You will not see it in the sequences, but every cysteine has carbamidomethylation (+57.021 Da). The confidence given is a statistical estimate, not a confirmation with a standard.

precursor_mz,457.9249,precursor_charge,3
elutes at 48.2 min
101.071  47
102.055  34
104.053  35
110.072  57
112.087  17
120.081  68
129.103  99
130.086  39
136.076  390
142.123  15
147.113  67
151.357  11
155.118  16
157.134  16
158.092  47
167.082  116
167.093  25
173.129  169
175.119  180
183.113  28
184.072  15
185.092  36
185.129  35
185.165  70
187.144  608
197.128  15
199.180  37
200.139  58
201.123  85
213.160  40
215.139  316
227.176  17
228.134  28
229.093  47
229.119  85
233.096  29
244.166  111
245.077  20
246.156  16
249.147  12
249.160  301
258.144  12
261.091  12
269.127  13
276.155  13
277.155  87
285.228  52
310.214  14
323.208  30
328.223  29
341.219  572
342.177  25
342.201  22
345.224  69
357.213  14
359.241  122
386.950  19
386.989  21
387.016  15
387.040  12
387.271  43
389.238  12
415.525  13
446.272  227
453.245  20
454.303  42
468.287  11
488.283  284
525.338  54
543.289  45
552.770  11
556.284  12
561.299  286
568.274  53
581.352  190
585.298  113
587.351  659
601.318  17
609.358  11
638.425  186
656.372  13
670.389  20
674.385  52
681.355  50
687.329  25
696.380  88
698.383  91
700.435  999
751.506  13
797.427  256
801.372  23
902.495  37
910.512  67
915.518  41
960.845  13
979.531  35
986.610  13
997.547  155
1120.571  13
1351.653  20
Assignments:
175.119 → y1 +R
345.224 → y3 +GI
446.272 → y4 +T
561.299 → y5 +D
674.385 → y6 +I
902.495 → y8 +DI
229.093 → b2 +NN
342.177 → b3 +L
585.298 → b5 +KD
698.383 → b6 +I
158.092 → y1-NH3
543.289 → y5-H2O
656.372 → y6-H2O
453.245 → b4-NH3
568.274 → b5-NH3
681.355 → b6-NH3
670.389 → a6
112.087 → R-NH3 immonium
Best match: NNLKDIIDTGIR
Confidence in the match: 99%
Molecular formula: C58H102N18O20 | Monoisotopic mass: 1370.7518 Da | Mass error: +0.8 ppm | Matched intensity: 16% | Cleavages seen: 9 of 11 | Protein match: Diadenylate cyclase (dacA, A0A0B7GTL5) | Order taken from the database: G10-I11

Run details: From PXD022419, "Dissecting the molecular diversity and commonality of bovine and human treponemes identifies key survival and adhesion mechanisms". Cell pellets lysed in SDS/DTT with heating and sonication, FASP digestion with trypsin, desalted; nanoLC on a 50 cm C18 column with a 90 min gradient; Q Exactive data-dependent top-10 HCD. Conditions of this sample: organism: Treponema phagedenis; material: cell pellet. Enzyme used for proteolysis: trypsin. These spectra were measured on Q Exactive.